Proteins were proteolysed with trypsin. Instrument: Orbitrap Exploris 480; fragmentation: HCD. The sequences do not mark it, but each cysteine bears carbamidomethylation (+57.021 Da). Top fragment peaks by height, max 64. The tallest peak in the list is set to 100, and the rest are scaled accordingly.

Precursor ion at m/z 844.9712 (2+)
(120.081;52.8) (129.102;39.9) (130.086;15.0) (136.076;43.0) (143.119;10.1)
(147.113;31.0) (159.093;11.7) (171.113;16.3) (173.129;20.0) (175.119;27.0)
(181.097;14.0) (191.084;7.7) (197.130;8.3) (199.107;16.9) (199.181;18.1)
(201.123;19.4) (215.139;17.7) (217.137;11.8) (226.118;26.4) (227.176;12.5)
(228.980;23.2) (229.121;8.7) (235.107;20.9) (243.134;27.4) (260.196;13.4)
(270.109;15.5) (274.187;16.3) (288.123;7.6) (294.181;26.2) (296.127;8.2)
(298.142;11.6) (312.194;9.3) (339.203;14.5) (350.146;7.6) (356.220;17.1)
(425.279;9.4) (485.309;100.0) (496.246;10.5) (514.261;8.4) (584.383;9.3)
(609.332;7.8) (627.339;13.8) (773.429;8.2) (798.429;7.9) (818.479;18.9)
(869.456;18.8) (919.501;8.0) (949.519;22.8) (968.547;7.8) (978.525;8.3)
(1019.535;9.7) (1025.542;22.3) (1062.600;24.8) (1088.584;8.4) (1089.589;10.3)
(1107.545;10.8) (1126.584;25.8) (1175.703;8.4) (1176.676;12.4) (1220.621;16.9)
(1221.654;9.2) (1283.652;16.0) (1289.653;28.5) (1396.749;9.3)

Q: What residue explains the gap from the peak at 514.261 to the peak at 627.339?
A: The interval measures 113.078 and matches leucine or isoleucine (L/I), residue mass 113.084.

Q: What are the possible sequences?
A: LSDPTILMSFVPQIK, very high

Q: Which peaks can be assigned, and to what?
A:
immonium F: 120.081
y1-H2O: 129.102
y1-NH3: 130.086
y1: 147.113
a2: 173.129
b2: 201.123
y2: 260.196
int PTI-H2O: 294.181
b3-H2O: 298.142
int PTI: 312.194
int PQI: 339.203
int PTIL: 425.279
y4: 485.309
b5-H2O: 496.246
b5: 514.261
y5: 584.383
b6-H2O: 609.332
b6: 627.339
y7: 818.479
y8: 949.519
y9: 1062.600
y10: 1175.703
b12-H2O: 1283.652

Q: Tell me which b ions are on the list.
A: b2, b5 and b6.